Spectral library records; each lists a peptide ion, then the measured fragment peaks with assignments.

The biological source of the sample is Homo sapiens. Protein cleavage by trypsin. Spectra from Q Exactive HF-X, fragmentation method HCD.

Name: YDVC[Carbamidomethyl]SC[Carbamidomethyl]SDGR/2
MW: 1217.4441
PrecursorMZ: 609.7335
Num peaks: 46
127.087 12
129.067 10
129.103 38
133.043 12 C(cam) immonium
136.077 100 Y immonium
145.099 17
148.243 9
152.328 20
152.341 20
158.094 41 y1-NH3
175.120 87 y1
187.145 13
207.114 10
221.092 9
232.141 49 y2
233.093 18
251.105 33 a2
256.817 11
279.100 90 b2
301.277 26
301.320 51
313.990 10
321.158 19
355.074 19
378.177 63
407.232 24
421.155 23 y7^2
434.209 11 y4
435.224 15
446.176 11
470.686 13 y8^2
479.228 29
565.315 26
574.303 16
575.291 12
591.331 33
591.765 14
592.313 47
594.236 25 y5
679.660 11
681.263 92 y6
824.276 12 y7-NH3
841.295 90 y7
900.346 13
940.363 47 y8
1055.396 23 y9
Match probability: 0.99